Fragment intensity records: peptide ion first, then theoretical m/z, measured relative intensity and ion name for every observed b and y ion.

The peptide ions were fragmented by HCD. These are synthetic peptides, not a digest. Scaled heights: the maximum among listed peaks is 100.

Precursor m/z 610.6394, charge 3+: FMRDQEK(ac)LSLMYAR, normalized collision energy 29
740.376(100) [y6];
540.260(54) [y4];
653.344(38) [y5];
853.460(38) [y7];
977.451(29) [b7];
489.229(26) [b7++];
409.219(21) [y3];
807.345(21) [b6];
175.119(9) [y1];
678.303(8) [b5];
776.401(8) [y12++];
1090.535(7) [b8];
589.287(6) [b9++];
841.921(5) [y13++];
1177.567(5) [b9];
545.771(4) [b8++];
1023.566(4) [y8];
246.156(3) [y2];
435.217(3) [b3];
550.244(3) [b4];
404.176(1) [b6++];
512.286(1) [y8++];
1290.651(1) [b10]

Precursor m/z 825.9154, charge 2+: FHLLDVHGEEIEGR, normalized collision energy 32
285.135(100) [b2];
398.219(53) [b3];
926.433(26) [y8];
789.374(25) [y7];
232.140(18) [y2];
1025.501(16) [y9];
1140.528(16) [y10];
1253.612(15) [y11];
626.330(13) [b5];
175.119(8) [y1];
1366.696(8) [y12];
474.267(7) [y4];
725.398(7) [b6];
603.310(6) [y5];
511.303(5) [b4];
683.852(5) [y12++];
361.183(3) [y3];
463.720(3) [y8++];
732.352(3) [y6];
752.381(2) [y13++];
862.457(2) [b7];
513.254(1) [y9++]

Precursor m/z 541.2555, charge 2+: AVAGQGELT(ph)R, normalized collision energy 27
911.398(100) [y8];
171.113(61) [b2];
840.361(50) [y7];
655.281(48) [y5];
456.203(33) [y8++];
242.150(20) [b3];
392.173(9) [y6++];
427.230(9) [b5];
420.684(6) [y7++];
175.119(5) [y1];
505.737(5) [y9++];
299.171(4) [b4];
469.217(4) [y3];
484.251(3) [b6];
598.260(3) [y4];
783.340(2) [y6]

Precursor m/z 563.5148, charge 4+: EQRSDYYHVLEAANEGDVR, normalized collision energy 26
746.347(100) [b12++];
710.828(56) [b11++];
446.236(54) [y4];
781.865(45) [b13++];
274.187(42) [y2];
575.278(27) [y5];
838.887(24) [b14++];
689.321(20) [y6];
589.765(18) [b9++];
646.307(15) [b10++];
389.214(14) [y3];
540.231(13) [b8++];
345.164(9) [y6++];
175.119(8) [y1];
474.221(5) [b11+++];
497.900(3) [b12+++];
602.608(3) [b15+++];
942.395(3) [b7];
616.269(2) [b5];
1079.454(2) [b8];
1178.522(2) [b9];
380.683(1) [y7++]

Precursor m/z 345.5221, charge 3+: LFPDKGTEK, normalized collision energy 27
387.703(100) [y7++];
677.346(36) [y6];
562.320(18) [y5];
147.113(16) [y1];
434.225(13) [y4];
461.237(13) [y8++];
774.399(9) [y7];
261.160(7) [b2];
339.177(4) [y6++];
276.155(2) [y2];
281.663(2) [y5++]

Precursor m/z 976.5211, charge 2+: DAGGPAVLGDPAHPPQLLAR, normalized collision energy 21
794.488(100) [y7];
1099.637(80) [y10];
853.405(60) [b10];
1158.554(60) [b13];
919.008(40) [y19++];
568.273(20) [b7]

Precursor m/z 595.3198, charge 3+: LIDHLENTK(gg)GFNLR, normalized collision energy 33
606.336(100) [y5];
549.314(13) [y4];
721.388(12) [b6];
848.474(11) [y6];
175.119(10) [y1];
835.431(10) [b7];
479.261(9) [b4];
592.345(9) [b5];
936.479(9) [b8];
402.246(8) [y3];
779.392(7) [y12++];
227.175(5) [b2];
1192.607(5) [y9];
288.203(4) [y2];
475.264(4) [y7++];
949.521(4) [y7];
424.741(3) [y6++];
721.879(3) [y11++];
835.934(3) [y13++];
1063.564(3) [y8];
342.202(2) [b3];
1305.691(2) [y10]

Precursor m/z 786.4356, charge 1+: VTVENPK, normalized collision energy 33
244.166(100) [y2];
358.208(48) [y3];
201.123(31) [b2];
429.234(25) [b4];
487.251(24) [y4];
147.113(14) [y1];
586.320(14) [y5];
543.277(13) [b5];
687.367(7) [y6];
300.192(4) [b3]